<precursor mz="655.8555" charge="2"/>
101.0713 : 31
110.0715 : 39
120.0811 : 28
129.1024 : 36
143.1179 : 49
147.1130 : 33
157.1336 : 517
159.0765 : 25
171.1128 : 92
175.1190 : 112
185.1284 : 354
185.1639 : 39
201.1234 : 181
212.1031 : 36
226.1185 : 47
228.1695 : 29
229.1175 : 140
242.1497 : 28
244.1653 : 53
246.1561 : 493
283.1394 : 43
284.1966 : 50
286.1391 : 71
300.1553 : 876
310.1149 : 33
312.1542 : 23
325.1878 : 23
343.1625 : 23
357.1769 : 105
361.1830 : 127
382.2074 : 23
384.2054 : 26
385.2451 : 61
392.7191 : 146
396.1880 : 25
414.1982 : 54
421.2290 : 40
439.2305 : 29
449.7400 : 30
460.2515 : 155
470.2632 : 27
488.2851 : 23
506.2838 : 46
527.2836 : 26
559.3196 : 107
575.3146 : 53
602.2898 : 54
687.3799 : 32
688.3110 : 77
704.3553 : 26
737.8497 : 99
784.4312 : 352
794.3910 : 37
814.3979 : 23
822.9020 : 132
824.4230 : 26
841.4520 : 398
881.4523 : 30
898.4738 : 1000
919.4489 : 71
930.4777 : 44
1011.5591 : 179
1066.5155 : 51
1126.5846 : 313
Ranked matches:
* ALDLGGPQVVDAR (prob. 99%)
Elemental formula: C56H95N17O19
Monoisotopic mass: 1309.6990 Da
Mass error: -2.0 ppm
Cleavages seen: 11 of 12
Precursor neutral mass: 1309.696 Da
Residues whose order the peaks leave open: A1-L2
Fragment ions:
  175.12 y1
  246.16 y2
  361.18 y3
  460.25 y4
  559.32 y5
  687.38 y6
  784.43 y7
  392.72 y7^2
  841.45 y8
  421.23 y8^2
  898.47 y9
  449.74 y9^2
  1011.56 y10
  506.28 y10^2
  1126.58 y11
  185.13 b2
  300.16 b3
  470.26 b5
  527.28 b6
  384.21 y7-17^2
  824.42 y8-17
  881.45 y9-17
  157.13 a2
  143.12 internal LG-28
  171.11 internal LG
  201.12 internal LD-28
  212.10 internal GGP
  226.12 internal PQ
  229.12 internal LD
  283.14 internal GPQ
  286.14 internal DLG
  325.19 internal PQV
  343.16 internal DLGG
  382.21 internal GPQV
  101.07 Q immonium

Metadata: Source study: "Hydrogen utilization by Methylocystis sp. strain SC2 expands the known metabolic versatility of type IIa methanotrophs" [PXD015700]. Organism: Methylocystis hydrogenophila. Sample details: strain: SC2; material: cells. Proteins were cut into peptides with trypsin. Acquired on Q Exactive.